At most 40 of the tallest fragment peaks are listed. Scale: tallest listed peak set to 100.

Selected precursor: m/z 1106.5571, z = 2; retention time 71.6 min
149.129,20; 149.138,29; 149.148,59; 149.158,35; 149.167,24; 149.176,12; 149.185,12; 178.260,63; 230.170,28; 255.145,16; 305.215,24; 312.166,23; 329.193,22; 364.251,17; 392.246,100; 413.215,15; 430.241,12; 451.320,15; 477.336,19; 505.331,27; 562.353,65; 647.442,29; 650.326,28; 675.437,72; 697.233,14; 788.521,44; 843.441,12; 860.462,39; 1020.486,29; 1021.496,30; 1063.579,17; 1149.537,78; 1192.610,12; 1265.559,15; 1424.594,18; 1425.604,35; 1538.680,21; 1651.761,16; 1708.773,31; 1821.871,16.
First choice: [TMTpro]-SLGLIC[Carbamidomethyl]DEC[Carbamidomethyl]PIGYTGPR
Match confidence: 99%
Modified residues: a TMTpro tag on the N-terminus, carbamidomethylation on C6 and carbamidomethylation on C9
Molecular formula: C89[13C]7H155N23[15N]2O30S2
Theoretical neutral mass: 2211.0989 Da
Error: +0.4 ppm
Protein's organism: Mus musculus
Observed mass: 2211.100 Da
Explained peaks: y(2)-NH3 255.145, whole tag 305.215, y(3)-NH3 312.166, y(3) 329.193, a(1) 364.251, b(1) 392.246, y(4)-NH3 413.215, y(4) 430.241, a(2) 477.336, b(2) 505.331, b(3) 562.353, a(4) 647.442, y(6) 650.326, b(4) 675.437, b(5) 788.521, y(8)-NH3 843.441, y(8) 860.462, y(9) 1020.486, y(9) iso1 1021.496, b(7) 1063.579, y(10) 1149.537, y(12) 1424.594

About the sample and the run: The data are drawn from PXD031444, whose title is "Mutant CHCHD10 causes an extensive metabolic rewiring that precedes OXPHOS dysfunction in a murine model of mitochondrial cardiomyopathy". The sample under study is from Mus musculus. Sample details: material: heart. Protein digestion was performed with trypsin. How were the spectra acquired? On Orbitrap Fusion Lumos, using HCD.